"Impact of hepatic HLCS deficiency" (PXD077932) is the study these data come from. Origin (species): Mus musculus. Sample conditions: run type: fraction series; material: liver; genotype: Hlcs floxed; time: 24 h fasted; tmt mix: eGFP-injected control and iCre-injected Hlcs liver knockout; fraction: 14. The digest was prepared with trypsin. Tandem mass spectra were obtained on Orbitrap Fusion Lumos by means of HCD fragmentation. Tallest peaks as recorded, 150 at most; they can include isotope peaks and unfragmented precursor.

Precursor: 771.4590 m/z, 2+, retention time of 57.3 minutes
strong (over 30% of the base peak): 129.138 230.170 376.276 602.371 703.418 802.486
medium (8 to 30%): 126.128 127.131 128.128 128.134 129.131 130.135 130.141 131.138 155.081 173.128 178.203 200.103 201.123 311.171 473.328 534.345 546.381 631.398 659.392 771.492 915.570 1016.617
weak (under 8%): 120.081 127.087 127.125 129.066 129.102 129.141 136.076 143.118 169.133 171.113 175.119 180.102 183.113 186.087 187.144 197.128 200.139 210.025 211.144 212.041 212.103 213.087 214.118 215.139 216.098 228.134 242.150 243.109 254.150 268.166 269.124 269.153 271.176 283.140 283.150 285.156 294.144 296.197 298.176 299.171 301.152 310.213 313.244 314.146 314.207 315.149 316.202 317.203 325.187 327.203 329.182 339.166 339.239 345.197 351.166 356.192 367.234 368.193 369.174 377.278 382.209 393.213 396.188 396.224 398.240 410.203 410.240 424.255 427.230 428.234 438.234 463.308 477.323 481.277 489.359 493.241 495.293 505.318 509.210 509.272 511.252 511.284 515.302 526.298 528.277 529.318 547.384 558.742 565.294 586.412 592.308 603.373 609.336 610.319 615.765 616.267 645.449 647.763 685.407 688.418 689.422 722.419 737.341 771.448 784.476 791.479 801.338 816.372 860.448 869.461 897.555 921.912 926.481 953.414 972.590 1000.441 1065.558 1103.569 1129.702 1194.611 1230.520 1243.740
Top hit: GAAVNLTLVTPEK(tmt) (confidence 99%)
Modifications: a TMT 6/10/11-plex tag on K13; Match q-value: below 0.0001; Precursor neutral mass: 1540.903 Da; Residues the ladder does not order: G1-A3
Labelled peaks: y1 (376.276) | y2 (505.318) | y3 (602.371) | y4 (703.418) | y5 (802.486) | y6 (915.570) | y7 (1016.617) | y8 (1129.702) | y9 (1243.740) | b3 (200.103) | b4 (299.171) | b6 (526.298) | y4-H2O (685.407) | y5-H2O (784.476) | y6-H2O (897.555) | b5-NH3 (396.188) | b6-NH3 (509.272) | b7-H2O (609.336) | b7-NH3 (610.319) | b8-H2O (722.419) | a4 (271.176) | int(AV-CO) (143.118) | int(AV) (171.113) | int(VT-CO) (173.128) | int(VT-H2O) (183.113) | int(LT-CO) (187.144) | int(LT-H2O) (197.128) | int(NL-CO) (200.139) | int(VT) (201.123) | int(VN) (214.118) | int(LT) (215.139) | int(NL) (228.134) | int(AAV) (242.150) | int(AVN) (285.156) | int(TLV-H2O) (296.197) | int(VTP) (298.176) | int(NLT-H2O) (311.171) | int(TLV) (314.207) | int(VNL) (327.203) | int(NLT) (329.182) | int(AAVN) (356.192) | int(AVNL) (398.240) | intact tag (230.170) | reporter (126.128) | reporter (127.125) | reporter (127.131) | reporter (128.128) | reporter (128.134) | reporter (129.131) | reporter (129.138) | reporter (129.141) | reporter (130.135) | reporter (130.141) | reporter (131.138) | y1 isotope (377.278) | y3 isotope (603.373)